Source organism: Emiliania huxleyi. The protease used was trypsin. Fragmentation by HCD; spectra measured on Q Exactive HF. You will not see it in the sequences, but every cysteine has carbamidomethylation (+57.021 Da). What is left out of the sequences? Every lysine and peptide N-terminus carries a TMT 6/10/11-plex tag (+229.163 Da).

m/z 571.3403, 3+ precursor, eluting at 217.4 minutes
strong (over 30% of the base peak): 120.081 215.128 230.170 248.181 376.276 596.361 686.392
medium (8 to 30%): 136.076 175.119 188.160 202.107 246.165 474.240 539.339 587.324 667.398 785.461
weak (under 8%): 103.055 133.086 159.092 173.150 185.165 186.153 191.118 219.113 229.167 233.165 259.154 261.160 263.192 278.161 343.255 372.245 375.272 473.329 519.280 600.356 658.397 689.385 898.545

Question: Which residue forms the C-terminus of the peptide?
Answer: Lysine, symbol K.

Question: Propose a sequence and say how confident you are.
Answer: EDLVVIFAGYK (prob. 99%)

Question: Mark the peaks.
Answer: 120.081 F immonium, 136.076 Y immonium, 191.118 int(FA-CO), 219.113 int(FA), 230.170 intact tag, 233.165 int(IF-CO), 261.160 int(IF), 376.276 y1, 474.240 b2, 539.339 y2, 587.324 b3, 596.361 y3, 658.397 a4, 667.398 y4, 686.392 b4, 785.461 b5, 898.545 b6